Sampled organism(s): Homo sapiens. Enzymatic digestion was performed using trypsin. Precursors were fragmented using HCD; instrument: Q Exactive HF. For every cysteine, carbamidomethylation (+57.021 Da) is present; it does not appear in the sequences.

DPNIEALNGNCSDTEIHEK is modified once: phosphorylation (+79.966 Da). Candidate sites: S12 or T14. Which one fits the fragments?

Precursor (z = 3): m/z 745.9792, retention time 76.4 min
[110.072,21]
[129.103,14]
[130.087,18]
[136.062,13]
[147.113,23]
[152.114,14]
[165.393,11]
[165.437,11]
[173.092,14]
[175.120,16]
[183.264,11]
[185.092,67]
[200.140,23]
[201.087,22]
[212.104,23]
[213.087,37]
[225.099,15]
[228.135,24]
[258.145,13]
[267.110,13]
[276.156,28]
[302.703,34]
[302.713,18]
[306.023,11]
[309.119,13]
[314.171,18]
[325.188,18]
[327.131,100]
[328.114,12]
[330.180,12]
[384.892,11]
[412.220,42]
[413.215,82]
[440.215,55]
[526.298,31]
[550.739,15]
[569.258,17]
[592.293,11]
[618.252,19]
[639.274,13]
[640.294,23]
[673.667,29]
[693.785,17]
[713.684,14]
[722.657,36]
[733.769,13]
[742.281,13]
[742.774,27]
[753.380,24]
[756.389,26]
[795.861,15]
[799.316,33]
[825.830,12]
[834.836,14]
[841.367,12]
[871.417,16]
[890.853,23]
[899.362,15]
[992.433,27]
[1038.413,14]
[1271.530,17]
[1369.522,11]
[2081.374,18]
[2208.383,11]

S12 is the modified position, so the peptide reads DPNIEALNGNCS(ph)DTEIHEK. Supporting ion data: y6+ at 756.389 and y7+ at 871.417. Fit: S12, not T14.

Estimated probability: 99%
Matched peaks: 110.072 [Imm-H]; 129.103 [y1-H2O+]; 130.087 [y1-NH3+]; 147.113 [y1+]; 173.092 [internal EA-CO]; 185.092 [a2+]; 200.140 [internal NI-CO]; 201.087 [internal EA]; 212.104 [internal PN]; 213.087 [b2+]; 228.135 [internal NI]; 258.145 [y2-H2O+]; 267.110 [internal HE]; 276.156 [y2+]; 309.119 [b3-H2O+]; 314.171 [internal IEA]; 325.188 [internal PNI]; 327.131 [b3+]; 412.220 [a4+]; 413.215 [y3+]; 440.215 [b4+]; 526.298 [y4+]; 550.739 [y9-H3PO4++]; 569.258 [b5+]; 640.294 [b6+]; 733.769 [y12-NH3++]; 742.281 [y12++]; 753.380 [b7+]; 756.389 [y6+]; 825.830 [y14-NH3++]; 871.417 [y7+]; 1038.413 [y8+]; 1271.530 [y11-H3PO4+]; 1369.522 [y11+]